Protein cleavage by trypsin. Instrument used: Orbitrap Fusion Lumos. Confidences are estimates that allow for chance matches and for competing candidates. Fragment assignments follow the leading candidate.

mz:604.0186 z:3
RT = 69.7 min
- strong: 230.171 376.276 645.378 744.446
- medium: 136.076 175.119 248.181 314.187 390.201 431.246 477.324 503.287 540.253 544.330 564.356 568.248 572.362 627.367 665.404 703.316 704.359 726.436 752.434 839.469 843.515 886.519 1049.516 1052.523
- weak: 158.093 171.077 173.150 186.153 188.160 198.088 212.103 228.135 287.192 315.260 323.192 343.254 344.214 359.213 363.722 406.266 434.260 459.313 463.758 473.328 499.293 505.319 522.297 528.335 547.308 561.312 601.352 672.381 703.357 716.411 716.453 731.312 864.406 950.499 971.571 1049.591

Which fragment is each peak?
376.276 is y1; 477.324 is y2; 564.356 is y3; 665.404 is y4; 752.434 is y5; 839.469 is y6; 344.214 is b1; 431.246 is b2; 544.330 is b3; 645.378 is b4; 744.446 is b5; 843.515 is b6; 971.571 is b7; 459.313 is y2-H2O; 950.499 is y7-NH3; 627.367 is b4-H2O; 726.436 is b5-H2O; 716.453 is a5; 228.135 is internal VQ; 230.171 is cleaved tag

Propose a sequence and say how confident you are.
  [+229.1629]-NSLTVVQSSTSTK[+229.1629], 99%

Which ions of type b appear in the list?
b1, b2, b3, b4, b5, b6 and b7.

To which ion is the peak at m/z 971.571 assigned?
The signal at m/z 971.571 corresponds to b7, namely the first 7 residues (NSLTVVQ), charge 1+.

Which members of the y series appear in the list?
y1, y2, y3, y4, y5 and y6.

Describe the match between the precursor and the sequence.
With a calculated m/z of 604.0156, the error comes to +5.0 ppm.